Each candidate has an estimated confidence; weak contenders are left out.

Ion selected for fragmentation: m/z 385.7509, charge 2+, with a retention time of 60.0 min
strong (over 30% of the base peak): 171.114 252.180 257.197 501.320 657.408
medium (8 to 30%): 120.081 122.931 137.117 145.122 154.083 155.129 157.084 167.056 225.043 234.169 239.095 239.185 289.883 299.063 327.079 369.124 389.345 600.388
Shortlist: {"LGVK(+6.02)DAR(+6.02)": "99%"}
Modified residues: a heavy SILAC label on K4 and a heavy SILAC label on R7
Chemical formula: C20[13C]12H59N11O10
Monoisotopic mass: 769.4849 Da
Error: +3.0 ppm
Cleavages seen: 4 of 6
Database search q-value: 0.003
Organism: Homo sapiens
Fragment matches: 252.180 (y2), 657.408 (y6), 501.320 (y4), 171.114 (b2), 600.388 (y5)

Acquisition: The sample originates from Homo sapiens. Sample details: strain: MKN-74; material: cells; health: stomach cancer; fraction: fraction 7. Digestion enzyme: trypsin. Which instrument and fragmentation? Q Exactive and HCD.